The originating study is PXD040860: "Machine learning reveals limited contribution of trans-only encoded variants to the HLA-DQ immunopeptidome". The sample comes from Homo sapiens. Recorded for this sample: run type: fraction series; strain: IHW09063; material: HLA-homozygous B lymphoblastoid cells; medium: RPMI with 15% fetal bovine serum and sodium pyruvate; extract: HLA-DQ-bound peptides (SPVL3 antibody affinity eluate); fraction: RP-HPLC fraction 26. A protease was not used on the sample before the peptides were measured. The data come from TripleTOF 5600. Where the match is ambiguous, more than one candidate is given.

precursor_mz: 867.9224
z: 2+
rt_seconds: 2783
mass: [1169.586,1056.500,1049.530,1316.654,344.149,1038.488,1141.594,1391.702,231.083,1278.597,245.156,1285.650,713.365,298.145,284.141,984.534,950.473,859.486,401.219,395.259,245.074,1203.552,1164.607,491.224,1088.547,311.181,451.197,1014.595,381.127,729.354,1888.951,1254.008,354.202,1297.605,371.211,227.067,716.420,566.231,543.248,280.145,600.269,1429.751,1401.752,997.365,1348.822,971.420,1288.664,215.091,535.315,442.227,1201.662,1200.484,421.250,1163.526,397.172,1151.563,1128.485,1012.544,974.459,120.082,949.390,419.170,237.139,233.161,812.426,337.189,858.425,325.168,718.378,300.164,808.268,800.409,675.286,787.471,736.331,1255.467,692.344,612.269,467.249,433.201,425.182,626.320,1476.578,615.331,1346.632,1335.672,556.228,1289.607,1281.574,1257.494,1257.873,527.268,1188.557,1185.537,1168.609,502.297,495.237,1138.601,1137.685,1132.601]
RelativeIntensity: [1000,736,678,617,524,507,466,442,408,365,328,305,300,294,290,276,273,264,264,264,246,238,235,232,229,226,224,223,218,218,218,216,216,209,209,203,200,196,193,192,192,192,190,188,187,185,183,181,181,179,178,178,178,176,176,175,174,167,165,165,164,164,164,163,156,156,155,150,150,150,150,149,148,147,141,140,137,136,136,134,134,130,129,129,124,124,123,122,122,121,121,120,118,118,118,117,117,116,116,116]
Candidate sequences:
* EDVINDVRDIFLDDG 90%
Chemical formula: C74H115N19O29
Calculated monoisotopic mass: 1733.8108 Da
Mass error: +11.2 ppm
Matched intensity: 32%
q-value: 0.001
Taxon: Homo sapiens
Order not shown by the fragments: E1-D2, N5-D6, R8-D9, D13-G15
Matched peaks: 120.082 -> imm F, 227.067 -> b2-H2O, 245.074 -> b2, 344.149 -> b3, 419.170 -> y4, 950.473 -> y8, 1038.488 -> b9-H2O, 1049.530 -> y9, 1056.500 -> b9, 1141.594 -> a10, 1151.563 -> b10-H2O, 1169.586 -> b10, 1278.597 -> y11, 1288.664 -> a11, 1316.654 -> b11, 1391.702 -> y12, 1401.752 -> a12, 1429.751 -> b12